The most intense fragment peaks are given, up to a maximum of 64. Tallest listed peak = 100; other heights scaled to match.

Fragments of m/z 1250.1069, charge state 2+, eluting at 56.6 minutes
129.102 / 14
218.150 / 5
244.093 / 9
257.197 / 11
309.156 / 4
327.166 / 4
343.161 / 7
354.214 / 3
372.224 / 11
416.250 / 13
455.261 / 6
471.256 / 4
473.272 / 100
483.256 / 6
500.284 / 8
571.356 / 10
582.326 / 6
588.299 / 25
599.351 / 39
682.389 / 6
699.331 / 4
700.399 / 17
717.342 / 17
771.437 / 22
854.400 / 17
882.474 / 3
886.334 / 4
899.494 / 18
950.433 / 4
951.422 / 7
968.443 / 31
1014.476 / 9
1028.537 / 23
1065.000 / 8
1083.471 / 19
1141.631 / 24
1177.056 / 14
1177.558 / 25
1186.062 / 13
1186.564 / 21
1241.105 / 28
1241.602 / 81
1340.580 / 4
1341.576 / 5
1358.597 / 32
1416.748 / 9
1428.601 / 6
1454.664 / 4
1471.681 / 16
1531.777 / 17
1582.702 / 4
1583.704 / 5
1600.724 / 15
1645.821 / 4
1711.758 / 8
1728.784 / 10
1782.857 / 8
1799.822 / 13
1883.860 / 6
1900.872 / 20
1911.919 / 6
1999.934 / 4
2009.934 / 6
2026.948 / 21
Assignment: KKDQVTAQEIFQDNHEDGPTAK
Estimated confidence: 0.99
Share of listed intensity explained: 95%; Cleavages seen: 19 of 21; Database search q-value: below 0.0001; Order taken from the database: F11-Q12, P19-T20
Identified fragments: 218.150 -> y2; 416.250 -> y4; 473.272 -> y5; 588.299 -> y6; 717.342 -> y7; 854.400 -> y8; 968.443 -> y9; 1083.471 -> y10; 1358.597 -> y12; 1471.681 -> y13; 1600.724 -> y14; 1728.784 -> y15; 1799.822 -> y16; 1900.872 -> y17; 1999.934 -> y18; 1186.062 -> y21++; 257.197 -> b2; 372.224 -> b3; 500.284 -> b4; 599.351 -> b5; 700.399 -> b6; 771.437 -> b7; 899.494 -> b8; 1028.537 -> b9; 1141.631 -> b10; 1416.748 -> b12; 1531.777 -> b13; 1645.821 -> b14; 1911.919 -> b16; 2026.948 -> b17; 1177.056 -> b21++; 129.102 -> y1-H2O; 455.261 -> y5-H2O; 699.331 -> y7-H2O; 950.433 -> y9-H2O; 951.422 -> y9-NH3; 1340.580 -> y12-H2O; 1341.576 -> y12-NH3; 1454.664 -> y13-NH3; 1582.702 -> y14-H2O; 1583.704 -> y14-NH3; 1711.758 -> y15-NH3; 1177.558 -> y21-NH3++; 354.214 -> b3-H2O; 483.256 -> b4-NH3; 582.326 -> b5-NH3; 682.389 -> b6-H2O; 882.474 -> b8-NH3; 2009.934 -> b17-NH3; 571.356 -> a5; 1241.105 -> prec-H2O++; 1241.602 -> prec-NH3++; 244.093 -> DQ internal; 327.166 -> GPTA internal; 343.161 -> DQV internal; 471.256 -> KDQV internal; 1186.564 -> y21++ M+1

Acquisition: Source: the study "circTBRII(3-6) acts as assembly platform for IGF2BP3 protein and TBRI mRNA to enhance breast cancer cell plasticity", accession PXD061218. In terms of species, the sample is from Homo sapiens. Sample conditions: strain: MDA-MB-231; material: cell lysate; extract: RNA pull-down with biotinylated antisense probe, on-bead tryptic digest. Protein cleavage by trypsin. Mass spectrometer: Orbitrap Exploris 480. Fragmentation method: HCD.